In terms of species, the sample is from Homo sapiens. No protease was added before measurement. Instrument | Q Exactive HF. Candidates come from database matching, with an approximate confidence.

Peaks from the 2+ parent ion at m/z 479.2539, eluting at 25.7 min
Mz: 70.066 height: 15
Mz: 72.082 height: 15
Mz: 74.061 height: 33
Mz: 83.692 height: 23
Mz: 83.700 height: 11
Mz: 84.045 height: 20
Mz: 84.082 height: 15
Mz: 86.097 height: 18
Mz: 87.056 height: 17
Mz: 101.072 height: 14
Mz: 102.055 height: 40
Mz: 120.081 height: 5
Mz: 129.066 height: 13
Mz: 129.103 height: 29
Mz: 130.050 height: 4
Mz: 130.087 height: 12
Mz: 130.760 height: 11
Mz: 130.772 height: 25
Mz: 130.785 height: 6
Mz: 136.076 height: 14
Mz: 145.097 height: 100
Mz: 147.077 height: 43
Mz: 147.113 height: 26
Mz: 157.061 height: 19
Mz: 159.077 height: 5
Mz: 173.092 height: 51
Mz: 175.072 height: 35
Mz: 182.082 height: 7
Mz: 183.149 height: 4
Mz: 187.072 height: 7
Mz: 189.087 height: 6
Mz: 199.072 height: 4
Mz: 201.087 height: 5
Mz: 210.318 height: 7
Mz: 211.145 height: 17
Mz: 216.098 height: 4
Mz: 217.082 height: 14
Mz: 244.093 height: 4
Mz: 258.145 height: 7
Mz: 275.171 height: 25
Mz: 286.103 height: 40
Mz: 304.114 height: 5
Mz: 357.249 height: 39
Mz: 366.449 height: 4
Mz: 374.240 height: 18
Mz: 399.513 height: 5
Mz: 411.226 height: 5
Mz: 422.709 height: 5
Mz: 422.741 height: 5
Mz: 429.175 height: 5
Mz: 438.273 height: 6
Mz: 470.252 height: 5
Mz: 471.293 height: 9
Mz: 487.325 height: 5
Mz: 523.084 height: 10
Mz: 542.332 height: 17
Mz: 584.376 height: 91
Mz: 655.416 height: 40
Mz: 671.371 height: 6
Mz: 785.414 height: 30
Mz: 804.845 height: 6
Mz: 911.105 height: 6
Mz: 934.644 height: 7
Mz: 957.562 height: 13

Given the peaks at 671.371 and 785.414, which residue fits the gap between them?
The two peaks differ by 114.043; this matches asparagine (N), residue mass 114.043.

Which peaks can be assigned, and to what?
mz,ion
70.066,imm(P)
74.061,a1
84.045,imm(E-H2O)
84.082,imm(K-NH3)
86.097,imm(L/I)
87.056,imm(N)
102.055,imm(E)
129.103,y1-H2O
130.087,y1-NH3
145.097,a2
147.113,y1
173.092,b2
357.249,y3
429.175,NEAN internal
470.252,precursor-H2O^2
471.293,y4
542.332,y5
671.371,y6
785.414,y7

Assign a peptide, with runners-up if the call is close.
TANEANPLK
Match probability: 0.99

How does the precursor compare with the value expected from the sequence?
We calculate m/z 479.2536, so the error is +0.6 ppm.

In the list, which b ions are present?
b2.

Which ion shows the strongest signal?
At m/z 145.097 the ion is a2, which denotes the first 2 residues (TA), charge 1+, minus CO.

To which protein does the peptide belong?
Transcription initiation factor TFIID subunit 9B (TAF9B, Q9HBM6), residues 231 to 239.